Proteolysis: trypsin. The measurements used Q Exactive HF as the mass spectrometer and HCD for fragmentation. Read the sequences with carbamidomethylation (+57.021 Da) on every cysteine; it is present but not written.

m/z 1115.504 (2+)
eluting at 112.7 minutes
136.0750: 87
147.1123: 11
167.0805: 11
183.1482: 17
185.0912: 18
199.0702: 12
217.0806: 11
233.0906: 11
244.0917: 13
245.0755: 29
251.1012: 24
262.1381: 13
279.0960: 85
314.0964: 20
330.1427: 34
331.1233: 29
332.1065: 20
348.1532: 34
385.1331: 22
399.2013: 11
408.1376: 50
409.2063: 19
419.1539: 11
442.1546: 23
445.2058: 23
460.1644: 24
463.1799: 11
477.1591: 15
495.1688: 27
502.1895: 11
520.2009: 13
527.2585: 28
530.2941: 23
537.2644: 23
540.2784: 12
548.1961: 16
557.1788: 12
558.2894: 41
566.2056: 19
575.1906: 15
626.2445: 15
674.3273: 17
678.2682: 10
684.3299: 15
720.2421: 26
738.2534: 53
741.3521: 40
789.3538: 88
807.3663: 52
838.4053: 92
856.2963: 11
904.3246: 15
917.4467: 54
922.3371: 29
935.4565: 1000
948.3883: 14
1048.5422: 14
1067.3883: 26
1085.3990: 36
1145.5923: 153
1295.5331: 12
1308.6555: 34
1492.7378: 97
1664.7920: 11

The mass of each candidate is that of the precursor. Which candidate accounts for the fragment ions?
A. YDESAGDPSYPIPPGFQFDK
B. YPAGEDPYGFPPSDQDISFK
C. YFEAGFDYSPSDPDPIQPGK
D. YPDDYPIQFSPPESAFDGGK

Answer A: YDESAGDPSYPIPPGFQFDK. Count the b and y ions that match: 21 for A, 1 for B, 2 for C and 1 for D.

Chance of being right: 99%
Interpreted peaks: 136.0750 imm Y, 147.1123 y1, 167.0805 internal-PS-H2O, 185.0912 internal-PS, 199.0702 internal-ES-H2O, 217.0806 internal-ES, 244.0917 internal-AGD, 245.0755 internal-DE, 251.1012 a2, 262.1381 y2, 279.0960 b2, 314.0964 internal-DES-H2O, 330.1427 internal-PSY-H2O, 331.1233 internal-SAGD, 332.1065 internal-DES, 348.1532 internal-PSY, 399.2013 internal-PPGF, 408.1376 b3, 409.2063 y3, 445.2058 internal-PSYP, 463.1799 internal-DPSY, 477.1591 b4-H2O, 495.1688 b4, 527.2585 internal-PPGFQ, 537.2644 y4, 548.1961 b5-H2O, 558.2894 internal-PSYPI, 566.2056 b5, 674.3273 internal-PPGFQF, 684.3299 y5, 720.2421 b7-H2O, 738.2534 b7, 741.3521 y6, 838.4053 y7, 904.3246 b9-H2O, 917.4467 y8-H2O, 922.3371 b9, 935.4565 y8, 1048.5422 y9, 1067.3883 b10-H2O, 1085.3990 b10, 1145.5923 y10, 1295.5331 b12, 1308.6555 y11, 1492.7378 y13, 1664.7920 y15